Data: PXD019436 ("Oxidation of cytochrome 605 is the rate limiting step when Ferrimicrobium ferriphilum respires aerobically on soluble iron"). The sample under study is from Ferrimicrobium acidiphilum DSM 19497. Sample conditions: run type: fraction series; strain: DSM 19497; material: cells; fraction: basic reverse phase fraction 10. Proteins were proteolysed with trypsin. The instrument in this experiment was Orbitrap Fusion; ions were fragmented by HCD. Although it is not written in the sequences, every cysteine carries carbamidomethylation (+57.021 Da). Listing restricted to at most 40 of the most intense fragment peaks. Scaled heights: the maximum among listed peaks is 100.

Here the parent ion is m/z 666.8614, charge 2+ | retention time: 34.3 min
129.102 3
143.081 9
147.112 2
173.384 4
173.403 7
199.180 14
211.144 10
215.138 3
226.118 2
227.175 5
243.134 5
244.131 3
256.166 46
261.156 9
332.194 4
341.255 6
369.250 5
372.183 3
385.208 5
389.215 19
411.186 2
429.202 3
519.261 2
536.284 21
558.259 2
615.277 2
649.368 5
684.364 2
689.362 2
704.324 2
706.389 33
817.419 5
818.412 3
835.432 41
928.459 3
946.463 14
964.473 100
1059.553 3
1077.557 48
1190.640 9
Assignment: AALIEEGLFGANK 0.99
Modified residues: none
Molecular formula: C60H97N15O19
Share of listed intensity explained: 90%
Backbone bonds with an ion: 11 of 12
From protein: Exodeoxyribonuclease 7 large subunit (xseA, A0A0D8FT59)
Stretches of unproven order: none
Explained peaks: 129.102: y1-H2O, 143.081: b2, 147.112: y1, 199.180: LI-CO internal, 215.138: IE-CO internal, 227.175: LI internal, 243.134: IE internal, 244.131: y2-NH3, 256.166: b3, 261.156: y2, 332.194: y3, 341.255: a4, 369.250: b4, 389.215: y4, 519.261: y5-NH3, 536.284: y5, 649.368: y6, 689.362: y7-NH3, 706.389: y7, 817.419: y8-H2O, 818.412: y8-NH3, 835.432: y8, 946.463: y9-H2O, 964.473: y9, 1059.553: y10-H2O, 1077.557: y10, 1190.640: y11